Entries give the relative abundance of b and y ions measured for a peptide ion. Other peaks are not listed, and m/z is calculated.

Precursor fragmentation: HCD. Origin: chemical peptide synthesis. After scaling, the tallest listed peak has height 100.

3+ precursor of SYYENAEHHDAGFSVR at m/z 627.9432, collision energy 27
175.119 2 y1
251.103 26 b2
361.219 2 y3
414.166 5 b3
444.720 4 y8++
513.249 8 y9++
543.209 1 b4
565.309 4 y5
577.771 4 y10++
613.289 9 y11++
623.742 1 b10++
636.346 7 y6
670.311 28 y12++
734.832 37 y13++
751.373 5 y7
816.363 100 y14++
888.432 5 y8
897.895 2 y15++
1025.491 2 y9

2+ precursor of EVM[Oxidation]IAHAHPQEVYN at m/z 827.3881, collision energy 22
229.118 2 b2
296.124 6 y2
376.154 9 b3
395.193 3 y3
489.238 4 b4
524.235 3 y4
560.275 5 b5
565.774 5 b10++
630.296 32 b11++
679.830 100 b12++
697.334 4 b6
713.333 9 y12++
749.346 31 y6
761.361 64 b13++
762.867 3 y13++
768.371 4 b7
886.405 4 y7
905.430 34 b8
957.442 3 y8
1094.501 9 y9
1130.541 3 b10
1165.538 6 y10
1259.584 3 b11
1278.623 2 y11
1358.652 2 b12

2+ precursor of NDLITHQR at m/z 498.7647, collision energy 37
175.119 24 y1
230.077 59 b2
271.146 7 y4++
303.178 14 y2
327.688 5 y5++
343.161 37 b3
384.230 2 y6++
440.236 26 y3
441.743 1 y7++
541.284 100 y4
654.368 65 y5
767.452 24 y6
882.479 6 y7